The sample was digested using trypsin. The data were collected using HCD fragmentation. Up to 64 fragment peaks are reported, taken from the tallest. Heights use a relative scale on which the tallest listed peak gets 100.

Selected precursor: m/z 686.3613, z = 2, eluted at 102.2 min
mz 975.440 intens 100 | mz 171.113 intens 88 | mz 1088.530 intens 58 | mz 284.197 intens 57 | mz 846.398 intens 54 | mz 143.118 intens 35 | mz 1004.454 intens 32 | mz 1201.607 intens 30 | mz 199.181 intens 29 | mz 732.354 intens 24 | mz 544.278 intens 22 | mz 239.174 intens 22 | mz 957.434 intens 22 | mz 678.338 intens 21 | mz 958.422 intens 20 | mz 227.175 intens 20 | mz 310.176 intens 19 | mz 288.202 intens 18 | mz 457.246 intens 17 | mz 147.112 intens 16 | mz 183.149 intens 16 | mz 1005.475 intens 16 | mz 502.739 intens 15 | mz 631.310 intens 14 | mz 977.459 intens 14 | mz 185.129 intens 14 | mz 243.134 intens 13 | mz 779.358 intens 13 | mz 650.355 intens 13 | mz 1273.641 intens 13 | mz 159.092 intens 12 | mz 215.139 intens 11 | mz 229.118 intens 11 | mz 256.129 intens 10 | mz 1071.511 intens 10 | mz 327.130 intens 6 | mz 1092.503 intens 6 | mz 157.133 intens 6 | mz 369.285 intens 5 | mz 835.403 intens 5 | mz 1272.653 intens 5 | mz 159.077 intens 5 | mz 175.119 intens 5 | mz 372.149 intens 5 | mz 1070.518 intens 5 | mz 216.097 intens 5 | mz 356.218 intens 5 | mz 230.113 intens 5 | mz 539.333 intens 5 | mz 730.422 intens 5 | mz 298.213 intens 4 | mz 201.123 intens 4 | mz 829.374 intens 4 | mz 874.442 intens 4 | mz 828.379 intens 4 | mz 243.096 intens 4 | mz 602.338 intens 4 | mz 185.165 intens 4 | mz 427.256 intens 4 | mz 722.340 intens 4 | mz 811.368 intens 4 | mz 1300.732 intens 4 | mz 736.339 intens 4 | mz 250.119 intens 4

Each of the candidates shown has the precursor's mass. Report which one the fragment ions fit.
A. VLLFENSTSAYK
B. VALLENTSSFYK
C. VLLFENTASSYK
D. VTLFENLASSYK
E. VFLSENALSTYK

Option B.

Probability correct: 99%
Peak annotations: {"y1+": 147.112, "y2+": 310.176, "y3+": 457.246, "y4+": 544.278, "y5+": 631.310, "y6+": 732.354, "y7+": 846.398, "y8+": 975.440, "y9+": 1088.530, "y10+": 1201.607, "y11+": 1272.653, "b2+": 171.113, "b3+": 284.197, "y7-H2O+": 828.379, "y7-NH3+": 829.374, "y8-H2O+": 957.434, "y8-NH3+": 958.422, "y9-H2O+": 1070.518, "y9-NH3+": 1071.511, "a2+": 143.118, "int AL-CO": 157.133, "int AL": 185.129, "int LL-CO": 199.181, "int LE-CO": 215.139, "int NT": 216.097, "int LL": 227.175, "int LE": 243.134, "int ALL": 298.213, "int LLE": 356.218, "int ALLE": 427.256}